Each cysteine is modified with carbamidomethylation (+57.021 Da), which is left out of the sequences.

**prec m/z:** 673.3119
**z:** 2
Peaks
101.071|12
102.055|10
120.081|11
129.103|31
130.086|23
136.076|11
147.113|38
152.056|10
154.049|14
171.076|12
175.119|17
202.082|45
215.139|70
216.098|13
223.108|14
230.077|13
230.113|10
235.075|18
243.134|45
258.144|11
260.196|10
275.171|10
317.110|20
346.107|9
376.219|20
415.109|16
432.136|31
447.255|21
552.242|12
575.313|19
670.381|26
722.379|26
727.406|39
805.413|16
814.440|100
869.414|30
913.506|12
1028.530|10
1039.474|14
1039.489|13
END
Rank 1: LESM(+15.99)M(+15.99)FQATQK
Reliability: 99%
Alternatives: none
Modifications: oxidation on M4 and oxidation on M5; Molecular formula: C56H92N14O20S2; Precursor error: +2.9 ppm; Share of listed intensity explained: 46%; Bond coverage: 8 of 10; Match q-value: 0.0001; Protein: Lipase maturation factor (lmf2b, F1Q4Q4); Measured neutral mass: 1344.609 Da; Order taken from the database: L1-E2, S3-M4
Assignments: 101.071 -> Q immonium, 102.055 -> E immonium, 120.081 -> F immonium, 129.103 -> y1-H2O, 130.086 -> y1-NH3, 147.113 -> y1, 215.139 -> a2, 243.134 -> b2, 258.144 -> y2-NH3, 275.171 -> y2, 376.219 -> y3, 447.255 -> y4, 552.242 -> y9^2, 575.313 -> y5, 722.379 -> y6, 869.414 -> y7, 1039.489 -> y9-CH4SO

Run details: Sample origin: Danio rerio. Sample details: material: larval heads. Protein digestion was performed with trypsin. The spectra were recorded on Q Exactive. Fragment peaks have been charge-reduced to 1+ wherever their charge could be determined.